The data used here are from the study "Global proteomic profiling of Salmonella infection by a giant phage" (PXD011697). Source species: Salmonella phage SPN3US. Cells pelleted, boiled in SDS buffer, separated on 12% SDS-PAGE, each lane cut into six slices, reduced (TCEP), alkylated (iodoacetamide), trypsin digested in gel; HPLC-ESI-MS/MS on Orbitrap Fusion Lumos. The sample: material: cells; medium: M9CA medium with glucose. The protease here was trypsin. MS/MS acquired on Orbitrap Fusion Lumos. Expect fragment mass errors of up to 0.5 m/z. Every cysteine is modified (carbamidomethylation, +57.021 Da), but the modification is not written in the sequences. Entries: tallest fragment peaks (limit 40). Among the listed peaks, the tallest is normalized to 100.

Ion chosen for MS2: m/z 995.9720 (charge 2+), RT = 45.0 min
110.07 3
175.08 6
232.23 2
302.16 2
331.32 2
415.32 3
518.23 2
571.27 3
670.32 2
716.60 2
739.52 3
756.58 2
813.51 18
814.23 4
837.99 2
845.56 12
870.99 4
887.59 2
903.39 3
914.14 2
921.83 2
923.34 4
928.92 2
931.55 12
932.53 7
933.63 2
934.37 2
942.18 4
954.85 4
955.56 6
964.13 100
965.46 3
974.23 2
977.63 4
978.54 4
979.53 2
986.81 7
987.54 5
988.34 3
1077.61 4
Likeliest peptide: GEDLREQNYM(ox)GLHTVGR [near certain, 99%]
Calculated monoisotopic mass: 1989.9327 Da
Share of listed intensity explained: 13%
Cleavages seen: 6 of 16
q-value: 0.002
Neutral mass: 1989.929 Da
Residues the ladder does not order: G1-D3, L4-R5, E6-M10, G11-T14
Peak identities: 175.08 -> y1 +R, 232.23 -> y2 +G, 331.32 -> y3 +V, 739.52 -> y7, 845.56 -> y14++, 302.16 -> b3 +GED, 571.27 -> b5 +LR, 110.07 -> H immonium